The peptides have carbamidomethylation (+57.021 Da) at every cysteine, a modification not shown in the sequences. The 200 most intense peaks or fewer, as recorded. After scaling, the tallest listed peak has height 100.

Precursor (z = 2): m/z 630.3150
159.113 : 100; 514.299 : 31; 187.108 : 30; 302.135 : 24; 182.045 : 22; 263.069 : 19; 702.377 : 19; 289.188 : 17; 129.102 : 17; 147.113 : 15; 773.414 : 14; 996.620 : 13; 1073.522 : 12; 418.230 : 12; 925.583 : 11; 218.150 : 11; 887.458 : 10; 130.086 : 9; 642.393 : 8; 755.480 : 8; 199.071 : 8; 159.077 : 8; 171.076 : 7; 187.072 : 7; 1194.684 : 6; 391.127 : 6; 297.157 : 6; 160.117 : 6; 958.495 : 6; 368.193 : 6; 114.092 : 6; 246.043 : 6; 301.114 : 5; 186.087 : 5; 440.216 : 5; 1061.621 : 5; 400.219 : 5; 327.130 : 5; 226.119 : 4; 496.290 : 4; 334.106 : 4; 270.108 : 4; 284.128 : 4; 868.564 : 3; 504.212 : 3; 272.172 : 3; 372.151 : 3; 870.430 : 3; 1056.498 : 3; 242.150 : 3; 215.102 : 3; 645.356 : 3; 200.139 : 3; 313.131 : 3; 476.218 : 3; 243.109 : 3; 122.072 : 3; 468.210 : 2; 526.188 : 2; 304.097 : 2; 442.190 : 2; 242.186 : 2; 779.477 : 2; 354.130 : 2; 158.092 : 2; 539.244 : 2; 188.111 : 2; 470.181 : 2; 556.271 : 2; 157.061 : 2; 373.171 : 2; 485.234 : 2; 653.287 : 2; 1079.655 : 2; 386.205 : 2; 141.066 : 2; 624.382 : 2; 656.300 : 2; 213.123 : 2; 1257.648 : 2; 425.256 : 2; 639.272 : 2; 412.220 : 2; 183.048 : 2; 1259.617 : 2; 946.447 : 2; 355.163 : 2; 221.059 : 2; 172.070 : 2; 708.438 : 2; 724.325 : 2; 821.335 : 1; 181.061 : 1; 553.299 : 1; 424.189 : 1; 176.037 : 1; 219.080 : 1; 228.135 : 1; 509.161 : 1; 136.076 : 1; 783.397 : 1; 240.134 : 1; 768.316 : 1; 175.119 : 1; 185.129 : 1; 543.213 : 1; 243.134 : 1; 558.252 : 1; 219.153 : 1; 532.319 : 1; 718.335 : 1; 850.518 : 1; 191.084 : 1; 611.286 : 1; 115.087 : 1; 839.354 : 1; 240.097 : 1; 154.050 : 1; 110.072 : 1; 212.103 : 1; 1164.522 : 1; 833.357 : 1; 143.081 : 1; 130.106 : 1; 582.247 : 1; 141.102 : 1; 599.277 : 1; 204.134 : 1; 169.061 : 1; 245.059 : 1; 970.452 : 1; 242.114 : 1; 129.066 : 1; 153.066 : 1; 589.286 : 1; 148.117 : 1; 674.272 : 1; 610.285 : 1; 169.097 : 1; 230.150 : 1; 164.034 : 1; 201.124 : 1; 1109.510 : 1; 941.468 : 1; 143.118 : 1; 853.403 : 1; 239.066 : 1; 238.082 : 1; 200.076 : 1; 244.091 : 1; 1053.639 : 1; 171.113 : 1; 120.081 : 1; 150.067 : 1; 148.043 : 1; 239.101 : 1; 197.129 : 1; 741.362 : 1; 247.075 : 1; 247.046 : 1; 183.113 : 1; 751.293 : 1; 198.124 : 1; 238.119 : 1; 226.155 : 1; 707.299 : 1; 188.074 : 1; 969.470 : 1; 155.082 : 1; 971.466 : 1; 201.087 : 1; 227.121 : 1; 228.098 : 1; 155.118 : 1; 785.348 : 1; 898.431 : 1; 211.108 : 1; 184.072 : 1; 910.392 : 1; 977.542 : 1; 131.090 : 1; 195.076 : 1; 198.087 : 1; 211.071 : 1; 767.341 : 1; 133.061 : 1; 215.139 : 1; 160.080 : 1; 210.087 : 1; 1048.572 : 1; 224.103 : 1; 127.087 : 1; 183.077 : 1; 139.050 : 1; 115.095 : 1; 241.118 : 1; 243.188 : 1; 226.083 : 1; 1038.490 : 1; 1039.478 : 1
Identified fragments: y1+ 147.113, y2+ 218.150, y3+ 289.188, y4+ 418.230, y6+ 645.356, y7+ 702.377, y8+ 773.414, y9+ 887.458, y10+ 958.495, y11+ 1073.522, b2+ 187.108, b3+ 302.135, b4+ 373.171, b6+ 558.252, y1-H2O+ 129.102, y1-NH3+ 130.086, y2-H2O+ 200.139, y2-NH3+ 201.124, y4-H2O+ 400.219, y9-NH3+ 870.430, y10-NH3+ 941.468, y11-NH3+ 1056.498, b2-H2O+ 169.097, b4-H2O+ 355.163, a2+ 159.113, precursor+ 1259.617, int. AA-CO 115.087, int. AG 129.066, int. AA 143.081, int. AN-CO 158.092, int. DA-CO 159.077, int. GN 172.070, int. EA-H2O 183.077, int. AN 186.087, int. DA 187.072, int. EA 201.087, int. VD 215.102, int. IE-CO 215.139, int. NI 228.135, int. NAG 243.109, int. IE 243.134, int. DAN 301.114, int. DANA 372.151, y1-H2O+ iso1 130.106, y1-NH3+ iso1 131.090, y1+ iso1 148.117, int. DA-CO iso1 160.080, a2+ iso1 160.117, int. DA iso1 188.074, b2+ iso1 188.111, y2+ iso1 219.153
Best candidate: SVDANAGNIEAAK (99%)
Calculated mass: 1258.6153 Da; Precursor mass error: +0.1 ppm; Matched intensity: 53%; Bond coverage: 10 of 12; Source protein: Protein 4.1 homolog isoform X1 (LOC118277426, A0A9R0DGM8); Protein positions: 1943-1955; Organism: Spodoptera frugiperda; Residues the ladder does not order: S1-V2, N8-I9

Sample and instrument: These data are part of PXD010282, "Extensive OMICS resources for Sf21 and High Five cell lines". Species listed for the study: Spodoptera frugiperda and Trichoplusia ni. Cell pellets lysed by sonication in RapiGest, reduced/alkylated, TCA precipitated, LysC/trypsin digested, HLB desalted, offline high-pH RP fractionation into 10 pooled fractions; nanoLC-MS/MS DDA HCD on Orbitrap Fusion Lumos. Sample conditions: strain: Sf21; material: cells; extract: tryptic peptides, high pH reversed-phase prefractionated; method: MaxQuant Andromeda peak list, HCD FTMS. Protease used: trypsin. Multiply charged fragments may be listed at their singly charged m/z, since the data were charge-deconvoluted.